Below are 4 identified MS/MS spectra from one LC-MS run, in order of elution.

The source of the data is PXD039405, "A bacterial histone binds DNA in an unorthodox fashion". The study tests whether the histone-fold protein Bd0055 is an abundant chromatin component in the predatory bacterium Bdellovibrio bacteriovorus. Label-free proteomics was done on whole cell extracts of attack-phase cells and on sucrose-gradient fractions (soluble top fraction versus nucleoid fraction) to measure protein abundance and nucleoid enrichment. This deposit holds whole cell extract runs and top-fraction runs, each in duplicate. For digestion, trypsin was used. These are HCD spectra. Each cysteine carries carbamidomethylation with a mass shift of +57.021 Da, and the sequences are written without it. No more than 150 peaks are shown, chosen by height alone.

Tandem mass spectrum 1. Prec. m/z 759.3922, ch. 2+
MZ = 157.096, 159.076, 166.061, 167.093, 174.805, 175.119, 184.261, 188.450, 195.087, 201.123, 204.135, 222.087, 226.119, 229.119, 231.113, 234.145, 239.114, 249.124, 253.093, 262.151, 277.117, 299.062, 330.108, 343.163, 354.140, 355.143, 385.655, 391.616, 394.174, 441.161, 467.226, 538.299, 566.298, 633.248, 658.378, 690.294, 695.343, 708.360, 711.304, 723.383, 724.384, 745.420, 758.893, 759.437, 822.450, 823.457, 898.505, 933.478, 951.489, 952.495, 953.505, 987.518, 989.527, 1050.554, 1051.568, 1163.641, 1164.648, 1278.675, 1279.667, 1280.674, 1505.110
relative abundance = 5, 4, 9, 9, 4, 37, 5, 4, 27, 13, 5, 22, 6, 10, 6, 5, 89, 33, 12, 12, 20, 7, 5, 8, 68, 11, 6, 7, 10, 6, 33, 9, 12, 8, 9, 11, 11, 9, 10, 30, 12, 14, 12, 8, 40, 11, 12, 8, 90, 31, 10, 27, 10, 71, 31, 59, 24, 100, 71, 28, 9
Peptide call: THDLVEVSSFVQR with an M+1 precursor - high
Intensity explained: 71% | Residues the ladder does not order: S8-Q12
Fragment assignments: y1 (175.12), y6 (723.38), y7 (822.45), y8 (951.49), y9 (1050.55), y10 (1163.64), y11 (1278.68), y12++ (708.36), b2 (239.11), b3 (354.14), b4 (467.23), b5 (566.30), b6 (695.34), y8-H2O (933.48), a5 (538.30), prec++ (758.89), int(DL-CO) (201.12), int(DL) (229.12), int(HD) (253.09), b3 M+1 (355.14), y6 M+1 (724.38), y7 M+1 (823.46), y8 M+1 (952.50), y8 M+2 (953.51), y10 M+1 (1164.65), y11 M+1 (1279.67), y11 M+2 (1280.67)

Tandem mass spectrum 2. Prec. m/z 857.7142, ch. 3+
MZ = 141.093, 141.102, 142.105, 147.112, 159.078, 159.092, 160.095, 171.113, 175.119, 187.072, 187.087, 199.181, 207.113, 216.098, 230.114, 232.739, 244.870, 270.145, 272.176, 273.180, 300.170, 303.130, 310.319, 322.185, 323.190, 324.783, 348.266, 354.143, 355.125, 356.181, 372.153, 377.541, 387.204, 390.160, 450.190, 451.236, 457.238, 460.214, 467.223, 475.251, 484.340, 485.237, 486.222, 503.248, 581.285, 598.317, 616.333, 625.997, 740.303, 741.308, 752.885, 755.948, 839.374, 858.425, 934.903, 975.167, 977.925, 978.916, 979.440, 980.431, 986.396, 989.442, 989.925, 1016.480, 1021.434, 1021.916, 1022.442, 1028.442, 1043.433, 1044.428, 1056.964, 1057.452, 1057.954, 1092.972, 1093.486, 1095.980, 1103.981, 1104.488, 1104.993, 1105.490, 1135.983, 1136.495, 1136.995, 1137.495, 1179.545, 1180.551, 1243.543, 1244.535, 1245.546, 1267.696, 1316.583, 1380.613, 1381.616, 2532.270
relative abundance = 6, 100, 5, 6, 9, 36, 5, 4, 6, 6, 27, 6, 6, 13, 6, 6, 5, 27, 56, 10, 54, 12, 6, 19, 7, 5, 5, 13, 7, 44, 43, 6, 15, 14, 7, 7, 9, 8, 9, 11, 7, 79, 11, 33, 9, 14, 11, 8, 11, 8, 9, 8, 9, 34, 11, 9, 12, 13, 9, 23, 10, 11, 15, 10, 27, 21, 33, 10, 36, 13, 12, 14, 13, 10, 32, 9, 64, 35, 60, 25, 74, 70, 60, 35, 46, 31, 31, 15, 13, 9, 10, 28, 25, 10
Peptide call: IWSAASSTGEEAHSLGM(+15.99)VCEEFR with an M+1 precursor - high
Intensity explained: 50% | Residues the ladder does not order: I1-W2, S7-A12, S14-L15, C19-E20
Fragment assignments: y1 (175.12), y2 (322.19), y3 (451.24), y5 (740.30), y6 (839.37), y7 (986.40), y8 (1043.43), y10 (1243.54), y11 (1380.61), y17++ (977.93), y18++ (1021.43), y19++ (1056.96), y21++ (1135.98), b2 (300.17), b3 (387.20), y10-CH4SO (1179.55), y21-CH4SO++ (1103.98), a2 (272.18), int(SAA) (230.11), W immonium (159.09), W immonium M+1 (160.10), a2 M+1 (273.18), y2 M+1 (323.19), y5 M+1 (741.31), y8 M+1 (1044.43), y21-CH4SO++ M+1 (1104.49), y21-CH4SO++ M+2 (1104.99), y21-CH4SO++ M+3 (1105.49), y21++ M+1 (1136.50), y21++ M+2 (1137.00), y21++ M+3 (1137.50), y10-CH4SO M+1 (1180.55), y11 M+1 (1381.62)

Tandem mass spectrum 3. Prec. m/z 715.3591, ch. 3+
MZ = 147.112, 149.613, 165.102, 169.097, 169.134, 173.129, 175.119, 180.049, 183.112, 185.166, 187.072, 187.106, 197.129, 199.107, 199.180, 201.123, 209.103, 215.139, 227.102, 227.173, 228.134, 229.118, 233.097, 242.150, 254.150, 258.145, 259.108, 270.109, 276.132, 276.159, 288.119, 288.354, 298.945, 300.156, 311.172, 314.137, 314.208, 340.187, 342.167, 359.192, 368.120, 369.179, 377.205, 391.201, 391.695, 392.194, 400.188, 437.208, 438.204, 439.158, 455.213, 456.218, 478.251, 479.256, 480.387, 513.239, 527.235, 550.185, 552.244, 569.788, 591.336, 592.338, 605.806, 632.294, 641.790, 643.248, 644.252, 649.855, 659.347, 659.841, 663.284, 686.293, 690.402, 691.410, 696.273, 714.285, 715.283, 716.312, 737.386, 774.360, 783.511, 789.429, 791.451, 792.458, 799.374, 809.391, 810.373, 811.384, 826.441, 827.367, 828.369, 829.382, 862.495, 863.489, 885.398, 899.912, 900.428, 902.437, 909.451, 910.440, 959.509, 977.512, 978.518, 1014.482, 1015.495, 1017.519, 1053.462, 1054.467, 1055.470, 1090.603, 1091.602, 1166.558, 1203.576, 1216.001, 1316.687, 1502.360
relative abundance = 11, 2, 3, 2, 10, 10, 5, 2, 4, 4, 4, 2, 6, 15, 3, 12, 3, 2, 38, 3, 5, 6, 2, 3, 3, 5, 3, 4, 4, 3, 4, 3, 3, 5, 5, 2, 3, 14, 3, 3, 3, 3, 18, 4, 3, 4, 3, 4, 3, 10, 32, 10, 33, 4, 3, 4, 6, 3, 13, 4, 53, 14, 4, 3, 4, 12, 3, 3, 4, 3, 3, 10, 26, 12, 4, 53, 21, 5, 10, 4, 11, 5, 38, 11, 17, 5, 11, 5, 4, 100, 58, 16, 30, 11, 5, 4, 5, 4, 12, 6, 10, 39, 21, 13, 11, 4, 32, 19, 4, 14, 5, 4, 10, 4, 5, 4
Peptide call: FQDDHALPELDATVLTTEK with an M+1 precursor - high
Intensity explained: 68% | Residues the ladder does not order: F1-Q2, D3-H5, A6-L7, P8-E9
Fragment assignments: y1 (147.11), y2 (276.16), y3 (377.21), y4 (478.25), y5 (591.34), y6 (690.40), y7 (791.45), y8 (862.50), y9 (977.51), y10 (1090.60), y12 (1316.69), b2 (276.13), b5 (643.25), b7 (827.37), b9 (1053.46), b9++ (527.24), b10 (1166.56), y2-H2O (258.15), y3-H2O (359.19), y9-H2O (959.51), y12-H2O++ (649.86), b2-NH3 (259.11), b6-H2O (696.27), b11-H2O++ (632.29), a7 (799.37), int(TV-CO) (173.13), int(TV-H2O) (183.11), int(DA) (187.07), int(LT-H2O) (197.13), int(PE-CO) (199.11), int(TV) (201.12), int(HA) (209.10), int(LT) (215.14), int(PE) (227.10), int(LD) (229.12), int(DAT-H2O) (270.11), int(DAT) (288.12), int(LDA) (300.16), int(TVL) (314.21), int(LPE) (340.19), int(DDH) (368.12), int(DDHA) (439.16), int(PELD) (455.21), int(PELD) M+1 (456.22), y4 M+1 (479.26), y5 M+1 (592.34), b5 M+1 (644.25), y6 M+1 (691.41), y7 M+1 (792.46), b7 M+1 (828.37), y9 M+1 (978.52), b9 M+1 (1054.47), b9 M+2 (1055.47), y10 M+1 (1091.60)

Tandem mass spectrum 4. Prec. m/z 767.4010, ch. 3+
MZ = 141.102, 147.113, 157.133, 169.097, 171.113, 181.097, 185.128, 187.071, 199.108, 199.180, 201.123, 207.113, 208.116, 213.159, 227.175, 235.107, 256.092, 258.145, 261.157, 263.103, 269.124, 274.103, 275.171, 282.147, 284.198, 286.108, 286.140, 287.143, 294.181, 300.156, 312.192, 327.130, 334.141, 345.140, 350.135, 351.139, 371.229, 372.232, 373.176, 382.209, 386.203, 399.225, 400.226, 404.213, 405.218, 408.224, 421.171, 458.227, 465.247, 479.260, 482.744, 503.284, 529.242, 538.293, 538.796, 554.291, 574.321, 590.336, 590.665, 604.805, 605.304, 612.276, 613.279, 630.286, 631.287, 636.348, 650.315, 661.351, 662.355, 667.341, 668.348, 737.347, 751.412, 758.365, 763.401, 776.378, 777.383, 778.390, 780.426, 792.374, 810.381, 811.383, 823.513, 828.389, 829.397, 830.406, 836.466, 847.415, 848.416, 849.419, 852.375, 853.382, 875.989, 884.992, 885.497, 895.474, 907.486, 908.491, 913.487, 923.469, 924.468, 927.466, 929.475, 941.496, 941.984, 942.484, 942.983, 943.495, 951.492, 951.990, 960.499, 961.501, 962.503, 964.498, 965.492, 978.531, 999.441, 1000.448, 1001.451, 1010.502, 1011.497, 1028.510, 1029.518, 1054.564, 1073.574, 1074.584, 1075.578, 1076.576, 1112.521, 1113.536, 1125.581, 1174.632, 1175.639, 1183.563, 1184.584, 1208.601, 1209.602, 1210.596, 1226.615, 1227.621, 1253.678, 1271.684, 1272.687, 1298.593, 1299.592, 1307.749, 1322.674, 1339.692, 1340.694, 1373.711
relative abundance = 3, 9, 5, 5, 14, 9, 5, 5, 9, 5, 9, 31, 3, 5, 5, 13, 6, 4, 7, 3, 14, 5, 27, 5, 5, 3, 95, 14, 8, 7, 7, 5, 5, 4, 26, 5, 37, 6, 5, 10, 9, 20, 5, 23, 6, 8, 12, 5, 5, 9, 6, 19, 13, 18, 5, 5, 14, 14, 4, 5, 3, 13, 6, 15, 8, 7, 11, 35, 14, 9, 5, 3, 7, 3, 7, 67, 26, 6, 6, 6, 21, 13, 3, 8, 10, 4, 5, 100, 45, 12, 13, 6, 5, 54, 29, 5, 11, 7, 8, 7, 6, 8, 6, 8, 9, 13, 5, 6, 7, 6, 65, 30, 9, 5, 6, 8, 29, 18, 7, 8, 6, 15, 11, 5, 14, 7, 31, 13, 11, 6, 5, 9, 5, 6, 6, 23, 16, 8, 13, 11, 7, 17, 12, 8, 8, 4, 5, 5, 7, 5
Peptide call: LGDLPGNLM(+15.99)TPTILADSAVEGAK with an M+1 precursor - high
Intensity explained: 61% | Residues the ladder does not order: L1-G2, P5-N7, G21-A22
Fragment assignments: y1 (147.11), y3 (275.17), y4 (404.21), y5 (503.28), y6 (574.32), y7 (661.35), y8 (776.38), y9 (847.42), y10 (960.50), y12 (1174.63), y13 (1271.68), y13++ (636.35), b2 (171.11), b3 (286.14), b4 (399.23), b7 (667.34), b8 (780.43), b9 (927.47), b10 (1028.51), b12 (1226.62), b13 (1339.69), y2-NH3 (201.12), y4-H2O (386.20), y8-H2O (758.37), y9-H2O (829.40), y10-H2O (942.48), y13-H2O (1253.68), y19-H2O++ (941.98), b7-NH3 (650.32), b8-NH3 (763.40), b10-H2O (1010.50), b12-H2O (1208.60), b13-NH3 (1322.67), a3 (258.15), a4 (371.23), int(LA-CO) (157.13), int(TP-H2O) (181.10), int(LA) (185.13), int(AD) (187.07), int(TP) (199.11), int(IL-CO) (199.18), int(IL) (227.18), int(ADS-H2O) (256.09), int(PGN) (269.12), int(ADS) (274.10), int(TPT-H2O) (282.15), int(PTI-H2O) (294.18), int(TPT) (300.16), int(PTI) (312.19), int(ADSA) (345.14), int(LPGN) (382.21), int(PGNLM(+15.99)) (529.24), b3 M+1 (287.14), a4 M+1 (372.23), b4 M+1 (400.23), y4 M+1 (405.22), y7 M+1 (662.36), b7 M+1 (668.35), y8 M+1 (777.38), y8 M+2 (778.39), y9-H2O M+1 (830.41), y9 M+1 (848.42), y9 M+2 (849.42), y10-H2O M+1 (943.50), y10 M+1 (961.50), y10 M+2 (962.50), b10-H2O M+1 (1011.50), b10 M+1 (1029.52), y12 M+1 (1175.64), b12-H2O M+1 (1209.60), b12-H2O M+2 (1210.60), b12 M+1 (1227.62), y13 M+1 (1272.69), b13 M+1 (1340.69)